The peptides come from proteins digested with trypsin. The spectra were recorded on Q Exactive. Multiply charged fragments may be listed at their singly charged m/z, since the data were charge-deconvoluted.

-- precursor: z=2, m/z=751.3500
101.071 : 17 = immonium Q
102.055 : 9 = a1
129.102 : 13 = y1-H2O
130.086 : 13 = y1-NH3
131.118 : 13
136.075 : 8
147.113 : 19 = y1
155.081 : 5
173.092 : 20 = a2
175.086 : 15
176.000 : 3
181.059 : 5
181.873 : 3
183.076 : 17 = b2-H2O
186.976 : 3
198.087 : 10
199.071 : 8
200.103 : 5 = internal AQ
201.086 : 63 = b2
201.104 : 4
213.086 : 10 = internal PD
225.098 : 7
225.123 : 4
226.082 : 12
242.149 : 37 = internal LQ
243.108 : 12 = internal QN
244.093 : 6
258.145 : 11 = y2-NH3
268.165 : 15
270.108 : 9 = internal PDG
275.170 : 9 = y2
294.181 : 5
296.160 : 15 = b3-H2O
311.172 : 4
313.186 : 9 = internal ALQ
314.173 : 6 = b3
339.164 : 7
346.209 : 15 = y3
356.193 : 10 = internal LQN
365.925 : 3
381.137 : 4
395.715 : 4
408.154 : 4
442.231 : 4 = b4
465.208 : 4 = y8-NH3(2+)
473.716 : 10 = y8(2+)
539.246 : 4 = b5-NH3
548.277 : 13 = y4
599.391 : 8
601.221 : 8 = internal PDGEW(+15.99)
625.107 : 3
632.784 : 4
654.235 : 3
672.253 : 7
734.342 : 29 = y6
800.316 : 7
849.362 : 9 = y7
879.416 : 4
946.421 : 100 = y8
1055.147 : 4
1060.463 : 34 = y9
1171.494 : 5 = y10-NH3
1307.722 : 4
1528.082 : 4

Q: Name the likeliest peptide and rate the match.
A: EALQNPDGEW(+15.99)AQK (90%)